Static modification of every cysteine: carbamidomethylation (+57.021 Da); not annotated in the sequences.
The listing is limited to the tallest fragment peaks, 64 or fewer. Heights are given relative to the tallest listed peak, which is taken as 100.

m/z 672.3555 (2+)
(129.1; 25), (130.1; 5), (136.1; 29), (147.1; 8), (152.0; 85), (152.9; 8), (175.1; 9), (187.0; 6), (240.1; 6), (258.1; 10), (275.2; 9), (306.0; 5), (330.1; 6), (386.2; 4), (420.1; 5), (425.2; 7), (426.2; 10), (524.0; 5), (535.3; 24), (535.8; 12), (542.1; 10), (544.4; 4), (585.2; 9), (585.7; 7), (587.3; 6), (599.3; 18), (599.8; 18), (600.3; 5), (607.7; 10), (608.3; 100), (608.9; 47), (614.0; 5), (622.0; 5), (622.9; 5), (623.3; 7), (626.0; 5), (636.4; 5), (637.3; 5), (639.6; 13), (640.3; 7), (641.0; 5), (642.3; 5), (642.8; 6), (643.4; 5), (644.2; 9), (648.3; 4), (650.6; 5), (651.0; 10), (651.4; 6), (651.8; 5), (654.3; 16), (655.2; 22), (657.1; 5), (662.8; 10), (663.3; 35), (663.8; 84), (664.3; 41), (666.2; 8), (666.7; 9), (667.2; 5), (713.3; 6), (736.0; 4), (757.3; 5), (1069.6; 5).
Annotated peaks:
  147.1 y1 +K
  275.2 y2 +Q
  587.3 y5 +ALQ
  642.3 b5
  757.3 b6 +N(deam)
  1069.6 b9 +ALQ
  535.3 b9²⁺
  599.3 b10²⁺ +Q
  258.1 y2-NH3
  386.2 y3-NH3
  129.1 a1 or y1-H2O
  663.8 precursor-H2O²⁺
  664.3 precursor-NH3²⁺
Interpretation: RRAEEN(deam)ALQQK, probability 30%; else RRAEENALQ(deam)QK, probability 5%
Positional isomers that this scan does not fully resolve.
Observed mass: 1342.696 Da

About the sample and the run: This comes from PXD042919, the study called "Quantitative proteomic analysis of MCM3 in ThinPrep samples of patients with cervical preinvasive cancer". Material from Homo sapiens was analysed. Sample details: material: cervical cytology cells (ThinPrep liquid-based sample); method: Orbitrap Fusion Lumos, DDA. Cleaved with trypsin. Fragment tolerance: 0.5 m/z.